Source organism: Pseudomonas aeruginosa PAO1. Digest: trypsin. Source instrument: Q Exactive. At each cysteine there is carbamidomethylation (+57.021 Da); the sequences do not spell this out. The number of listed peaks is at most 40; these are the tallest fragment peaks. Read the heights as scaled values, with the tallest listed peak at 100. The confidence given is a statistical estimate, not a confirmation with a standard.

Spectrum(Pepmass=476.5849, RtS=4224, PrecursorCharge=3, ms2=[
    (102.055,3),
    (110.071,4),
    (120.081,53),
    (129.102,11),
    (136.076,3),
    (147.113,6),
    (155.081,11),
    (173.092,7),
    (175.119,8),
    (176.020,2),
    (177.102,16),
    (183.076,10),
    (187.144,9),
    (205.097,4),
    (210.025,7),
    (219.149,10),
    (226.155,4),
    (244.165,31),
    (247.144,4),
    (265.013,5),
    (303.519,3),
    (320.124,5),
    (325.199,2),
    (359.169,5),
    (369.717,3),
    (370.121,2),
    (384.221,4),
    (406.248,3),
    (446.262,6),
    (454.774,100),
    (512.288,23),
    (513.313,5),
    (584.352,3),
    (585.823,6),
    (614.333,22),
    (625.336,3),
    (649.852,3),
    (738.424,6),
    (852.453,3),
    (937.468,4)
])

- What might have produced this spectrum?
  {"EAGFDPARAPLQR": "99%"}

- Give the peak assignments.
  175.119 y1, 513.313 y4, 584.352 y5, 406.248 y7++, 454.774 y8++, 512.288 y9++, 585.823 y10++, 614.333 y11++, 649.852 y12++, 446.262 y8-NH3++, 183.076 b2-H2O, 102.055 a1, 173.092 a2, 177.102 int GF-CO, 205.097 int GF, 320.124 int GFD, 325.199 int PAR, 120.081 imm(F)

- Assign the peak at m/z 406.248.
  It is y7++ at m/z 406.248: the last 7 residues (ARAPLQR), charge 2+.

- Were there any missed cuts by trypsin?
  Cleavage did not occur after R8; the total is 1.

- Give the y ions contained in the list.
  y1, y4, y5, y7, y8, y9, y10, y11 and y12.

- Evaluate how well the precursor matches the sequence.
  Calculated m/z 476.5845 implies an error of +0.8 ppm.